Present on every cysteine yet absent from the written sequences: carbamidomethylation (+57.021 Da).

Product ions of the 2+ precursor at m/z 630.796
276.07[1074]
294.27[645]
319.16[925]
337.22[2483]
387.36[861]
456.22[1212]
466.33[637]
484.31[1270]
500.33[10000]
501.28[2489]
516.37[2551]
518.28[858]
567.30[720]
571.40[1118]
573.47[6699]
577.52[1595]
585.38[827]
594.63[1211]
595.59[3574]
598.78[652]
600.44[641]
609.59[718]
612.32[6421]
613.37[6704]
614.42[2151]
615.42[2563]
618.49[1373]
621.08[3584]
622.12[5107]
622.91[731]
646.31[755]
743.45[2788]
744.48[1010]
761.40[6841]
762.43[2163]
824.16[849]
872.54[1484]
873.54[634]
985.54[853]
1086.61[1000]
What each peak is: y4+ (500.33), y5+ (615.42), y6+ (743.45), y7+ (872.54), y8+ (985.54), y9++ (573.47), b2+ (276.07), b4+ (518.28), b5+ (646.31), b6+ (761.40), b9+ (1086.61), y8-H2O++ (484.31), prec-H2O++ (622.12), y4+ isotope (501.28), y6+ isotope (744.48), b6+ isotope (762.43), y7+ isotope (873.54)
Proposed sequence: DCLEKDPIDR [0.99]
PTMs: only the fixed ones; Molecular formula: C51H85N15O20S; Calculated monoisotopic mass: 1259.5816 Da; Bonds covered: 7 of 9; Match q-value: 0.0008; Neutral mass: 1259.577 Da

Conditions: organism=Mus musculus. Digestion protease: trypsin. Spectra from LTQ Orbitrap, fragmentation method CID. The fragment scans are low resolution (about ±0.5 m/z).